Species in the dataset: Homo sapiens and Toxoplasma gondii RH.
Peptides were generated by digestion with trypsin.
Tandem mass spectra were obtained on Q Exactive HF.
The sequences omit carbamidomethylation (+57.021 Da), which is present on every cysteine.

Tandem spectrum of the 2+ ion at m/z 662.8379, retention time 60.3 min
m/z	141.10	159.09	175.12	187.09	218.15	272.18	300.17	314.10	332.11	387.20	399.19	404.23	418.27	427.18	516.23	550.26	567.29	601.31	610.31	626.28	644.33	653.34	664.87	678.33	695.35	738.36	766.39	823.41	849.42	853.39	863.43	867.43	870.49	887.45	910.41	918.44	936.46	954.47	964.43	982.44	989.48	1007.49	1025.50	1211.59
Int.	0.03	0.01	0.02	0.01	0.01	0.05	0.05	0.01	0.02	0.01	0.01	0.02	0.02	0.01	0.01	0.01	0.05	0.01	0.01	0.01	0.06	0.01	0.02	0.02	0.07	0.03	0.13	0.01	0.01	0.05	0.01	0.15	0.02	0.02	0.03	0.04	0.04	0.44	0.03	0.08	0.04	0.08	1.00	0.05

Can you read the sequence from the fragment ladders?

Neutral precursor mass: 1323.661 Da, from m/z 662.8379 at charge 2+.

y ions, from the C-terminus, starting at water plus a proton (19.018):
y1 175.12: +156.10 = R
y3 404.23: +229.11 = a gap that fits Q + T (order open)
y4 567.29: +163.06 = Y
y5 695.35: +128.06 = Q
y6 766.39: +71.04 = A
y7 867.43: +101.04 = T
y8 954.47: +87.04 = S
y9 1025.50: +71.03 = A
y10 1211.59: +186.09 = W
From the last y ion up to MH+: 113.08 = L/I

So far the sequence reads LWASTAQY<gap 229.11>R, with masses in place of the unread parts. Mass does not tell L from I, so L stands for either.

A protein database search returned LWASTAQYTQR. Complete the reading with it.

229.11: TQ, 229.106 by calculation
Whole peptide: calculated 1323.657 Da, measured 1323.661.

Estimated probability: 99%
Identified fragments: 159.09 imm W, 175.12 y(1), 272.18 a(2), 300.17 b(2), 387.20 y(3)-NH3, 404.23 y(3), 550.26 y(4)-NH3, 567.29 y(4), 695.35 y(5), 766.39 y(6), 849.42 y(7)-H2O, 867.43 y(7), 936.46 y(8)-H2O, 954.47 y(8), 1007.49 y(9)-H2O, 1025.50 y(9), 1211.59 y(10)